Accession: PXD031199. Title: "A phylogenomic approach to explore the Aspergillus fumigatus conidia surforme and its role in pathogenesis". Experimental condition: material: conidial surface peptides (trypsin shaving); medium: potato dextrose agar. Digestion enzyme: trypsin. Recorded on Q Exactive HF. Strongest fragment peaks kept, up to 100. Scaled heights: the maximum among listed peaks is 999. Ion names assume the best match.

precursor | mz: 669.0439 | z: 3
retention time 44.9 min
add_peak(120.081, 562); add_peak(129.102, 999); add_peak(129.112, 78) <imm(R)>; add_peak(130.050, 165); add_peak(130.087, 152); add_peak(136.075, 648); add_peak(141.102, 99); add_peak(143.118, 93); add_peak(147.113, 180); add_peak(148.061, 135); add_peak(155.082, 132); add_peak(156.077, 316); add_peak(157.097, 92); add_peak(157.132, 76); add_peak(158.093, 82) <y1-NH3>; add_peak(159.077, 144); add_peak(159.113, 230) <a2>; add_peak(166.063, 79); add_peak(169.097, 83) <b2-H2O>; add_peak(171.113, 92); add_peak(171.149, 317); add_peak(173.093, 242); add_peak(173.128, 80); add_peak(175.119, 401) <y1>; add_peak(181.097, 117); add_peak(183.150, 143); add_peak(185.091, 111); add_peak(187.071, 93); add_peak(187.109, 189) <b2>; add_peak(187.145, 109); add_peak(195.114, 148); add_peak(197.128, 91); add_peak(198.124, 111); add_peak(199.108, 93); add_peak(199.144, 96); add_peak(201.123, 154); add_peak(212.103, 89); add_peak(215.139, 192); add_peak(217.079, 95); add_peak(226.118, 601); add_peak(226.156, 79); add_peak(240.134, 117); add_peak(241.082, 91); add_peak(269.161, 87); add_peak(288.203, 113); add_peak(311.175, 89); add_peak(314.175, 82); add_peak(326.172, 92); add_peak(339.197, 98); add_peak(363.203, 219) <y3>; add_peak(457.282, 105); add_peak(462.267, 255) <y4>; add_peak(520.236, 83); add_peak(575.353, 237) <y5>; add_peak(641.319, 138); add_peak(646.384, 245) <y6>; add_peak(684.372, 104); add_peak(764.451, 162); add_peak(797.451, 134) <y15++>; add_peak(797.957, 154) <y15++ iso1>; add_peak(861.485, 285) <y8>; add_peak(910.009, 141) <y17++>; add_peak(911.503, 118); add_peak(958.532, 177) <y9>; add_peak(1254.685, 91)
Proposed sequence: VSPQIARPTPPSQALVTSR
Estimated confidence: very strong
Other candidates: none
Theoretical neutral mass: 2004.1116 Da
Precursor mass error: -0.9 ppm
Intensity explained: 26%
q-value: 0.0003
Neutral mass: 2004.110 Da
Order not shown by the fragments: V1-S2, P3-Q4, I5-P10, S12-Q13, T17-S18